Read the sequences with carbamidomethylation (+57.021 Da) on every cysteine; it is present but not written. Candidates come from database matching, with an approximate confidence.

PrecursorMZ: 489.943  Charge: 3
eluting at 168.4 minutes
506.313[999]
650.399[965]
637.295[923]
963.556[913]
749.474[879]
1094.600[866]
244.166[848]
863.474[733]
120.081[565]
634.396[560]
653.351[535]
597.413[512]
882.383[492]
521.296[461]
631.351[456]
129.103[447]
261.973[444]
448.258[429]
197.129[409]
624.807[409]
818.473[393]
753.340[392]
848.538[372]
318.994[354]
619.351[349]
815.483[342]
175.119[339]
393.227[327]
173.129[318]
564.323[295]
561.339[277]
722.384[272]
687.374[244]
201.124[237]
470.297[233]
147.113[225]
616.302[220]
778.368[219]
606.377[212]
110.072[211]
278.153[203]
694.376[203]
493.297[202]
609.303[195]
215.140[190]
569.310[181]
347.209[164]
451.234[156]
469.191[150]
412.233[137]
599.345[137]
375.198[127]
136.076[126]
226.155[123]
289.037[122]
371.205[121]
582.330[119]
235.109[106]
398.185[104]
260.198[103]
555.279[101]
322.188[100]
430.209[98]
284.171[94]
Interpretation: HAALLM(+15.99)LAFLSHK (very strong)
Chemical formula: C68H110N18O16S | Intensity explained: 20% | Bond coverage: 7 of 12 | Taxon: Toxoplasma gondii | Order not shown by the fragments: H1-L4, L7-A8, F9-L10
Fragment assignments: 147.113 -> y1, 284.171 -> y2, 371.205 -> y3, 631.351 -> y5, 815.483 -> y7, 393.227 -> b4, 506.313 -> b5, 653.351 -> b6, 129.103 -> y1-H2O, 110.072 -> imm(H), 120.081 -> imm(F)

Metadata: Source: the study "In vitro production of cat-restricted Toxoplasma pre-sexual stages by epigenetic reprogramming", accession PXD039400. Organisms in this study: Homo sapiens and Toxoplasma gondii RH. Conditions of this sample: strain: RH AP2XII-1 mAID / AP2XI-2 mAID; material: infected human foreskin fibroblast cells; genotype: AP2XII-1 and AP2XI-2 conditional double knockdown (auxin-inducible degron); treatment: indole-3-acetic acid (AP2 depletion); time: 48 h; medium: DMEM with 10% fetal bovine serum. Cleaved with trypsin. For these measurements the instrument was Q Exactive HF.